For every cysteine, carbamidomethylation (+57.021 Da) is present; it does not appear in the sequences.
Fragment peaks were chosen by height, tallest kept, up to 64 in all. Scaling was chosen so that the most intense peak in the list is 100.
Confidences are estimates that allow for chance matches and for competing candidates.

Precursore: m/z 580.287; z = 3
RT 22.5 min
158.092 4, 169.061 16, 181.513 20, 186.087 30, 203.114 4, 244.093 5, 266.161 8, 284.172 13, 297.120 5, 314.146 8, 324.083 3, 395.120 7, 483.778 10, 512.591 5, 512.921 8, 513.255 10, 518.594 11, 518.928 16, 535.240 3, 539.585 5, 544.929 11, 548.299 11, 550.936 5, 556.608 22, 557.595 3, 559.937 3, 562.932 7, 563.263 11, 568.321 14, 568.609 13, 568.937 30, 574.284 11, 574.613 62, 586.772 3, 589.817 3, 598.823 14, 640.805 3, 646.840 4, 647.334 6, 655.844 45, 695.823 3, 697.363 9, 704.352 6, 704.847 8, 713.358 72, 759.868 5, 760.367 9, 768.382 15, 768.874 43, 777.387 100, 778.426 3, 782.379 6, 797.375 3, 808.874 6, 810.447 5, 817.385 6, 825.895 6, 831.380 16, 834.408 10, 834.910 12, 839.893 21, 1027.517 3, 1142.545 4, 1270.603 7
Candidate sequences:
1. ANQDNTERLENGLHK (99%)
Modified residues: none
Theoretical neutral mass: 1737.8394 Da
Matched intensity: 71%
Cleavages seen: 11 of 14
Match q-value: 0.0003
Observed mass: 1737.839 Da
Order taken from the database: N11-L13, H14-K15
Peak annotations: 284.172 y2 | 568.321 y5 | 697.363 y6 | 810.447 y7 | 483.778 y8++ | 548.299 y9++ | 598.823 y10++ | 655.844 y11++ | 713.358 y12++ | 777.387 y13++ | 518.594 y13+++ | 834.408 y14++ | 556.608 y14+++ | 186.087 b2 | 314.146 b3 | 266.161 y2-H2O | 589.817 y10-H2O++ | 646.840 y11-H2O++ | 647.334 y11-NH3++ | 704.352 y12-H2O++ | 704.847 y12-NH3++ | 768.382 y13-H2O++ | 768.874 y13-NH3++ | 825.895 y14-NH3++ | 169.061 b2-NH3 | 297.120 b3-NH3 | 158.092 a2 | 574.284 p-H2O+++ | 574.613 p-NH3+++ | 244.093 int(QD) | 518.928 y13+++ iso1 | 834.910 y14++ iso1

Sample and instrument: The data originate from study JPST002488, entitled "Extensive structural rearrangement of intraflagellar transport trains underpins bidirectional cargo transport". The sample derives from Chlamydomonas reinhardtii. Digestion was done with trypsin. Note that the instrument was Orbitrap Eclipse.